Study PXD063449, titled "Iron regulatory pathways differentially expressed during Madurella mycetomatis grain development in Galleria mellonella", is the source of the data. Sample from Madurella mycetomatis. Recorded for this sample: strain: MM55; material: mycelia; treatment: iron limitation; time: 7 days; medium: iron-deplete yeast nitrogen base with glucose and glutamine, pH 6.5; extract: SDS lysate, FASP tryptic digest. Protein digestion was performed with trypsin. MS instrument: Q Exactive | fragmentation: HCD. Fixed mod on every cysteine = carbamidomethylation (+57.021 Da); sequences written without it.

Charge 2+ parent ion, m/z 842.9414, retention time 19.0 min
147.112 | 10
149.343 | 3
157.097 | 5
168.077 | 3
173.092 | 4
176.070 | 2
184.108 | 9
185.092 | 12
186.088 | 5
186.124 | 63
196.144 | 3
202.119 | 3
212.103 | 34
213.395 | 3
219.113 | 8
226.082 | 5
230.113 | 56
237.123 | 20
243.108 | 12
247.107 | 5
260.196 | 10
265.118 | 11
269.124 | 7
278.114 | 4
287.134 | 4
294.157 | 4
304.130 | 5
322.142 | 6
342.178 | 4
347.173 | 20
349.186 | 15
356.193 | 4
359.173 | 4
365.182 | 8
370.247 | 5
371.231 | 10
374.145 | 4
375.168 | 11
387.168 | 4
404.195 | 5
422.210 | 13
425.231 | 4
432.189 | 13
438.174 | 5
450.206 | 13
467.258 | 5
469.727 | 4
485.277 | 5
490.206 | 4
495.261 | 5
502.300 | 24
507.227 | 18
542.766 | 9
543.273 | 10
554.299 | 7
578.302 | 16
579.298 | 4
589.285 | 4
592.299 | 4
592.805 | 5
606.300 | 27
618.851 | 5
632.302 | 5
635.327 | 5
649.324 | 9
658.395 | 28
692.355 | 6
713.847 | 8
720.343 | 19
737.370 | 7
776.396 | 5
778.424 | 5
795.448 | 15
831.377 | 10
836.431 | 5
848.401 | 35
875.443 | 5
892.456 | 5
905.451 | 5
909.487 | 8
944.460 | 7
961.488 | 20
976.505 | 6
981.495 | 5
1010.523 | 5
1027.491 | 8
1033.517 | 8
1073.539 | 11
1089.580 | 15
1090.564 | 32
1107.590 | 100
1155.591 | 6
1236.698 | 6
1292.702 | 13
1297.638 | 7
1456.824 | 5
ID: GATYGKPTNHGVNQLK
Conf.: firm, 99%
Mods: none
Chemical formula: C73H117N23O23
Explained intensity: 64%
Bonds covered: 13 of 15
From protein: Ribosomal protein L15 (MMYC01_209654, A0A175VSV2)
Location: 78-93
Precursor neutral mass: 1683.868 Da
Order not fixed by the main ion series: G1-T3
Assigned peaks:
147.112,y(1)
260.196,y(2)
502.300,y(4)
658.395,y(6)
795.448,y(7)
909.487,y(8)
1010.523,y(9)
1107.590,y(10)
554.299,y(10)++
1292.702,y(12)
230.113,b(3)
450.206,b(5)
578.302,b(6)
776.396,b(8)
1027.491,b(10)
542.766,b(11)++
592.299,b(12)++
1297.638,b(13)
649.324,b(13)++
370.247,y(3)-H2O
371.231,y(3)-NH3
485.277,y(4)-NH3
778.424,y(7)-NH3
892.456,y(8)-NH3
1089.580,y(10)-H2O
1090.564,y(10)-NH3
212.103,b(3)-H2O
375.168,b(4)-H2O
432.189,b(5)-H2O
202.119,a(3)
157.097,int GV
173.092,int AT
186.124,int GK
237.123,int TY-CO
243.108,int NQ
247.107,int TY-H2O
265.118,int TY
294.157,int HGV
304.130,int TYG-H2O
322.142,int TYG
342.178,int VNQ
349.186,int YGK
356.193,int NQL
606.300,int PTNHGV
592.805,b(12)++ isotope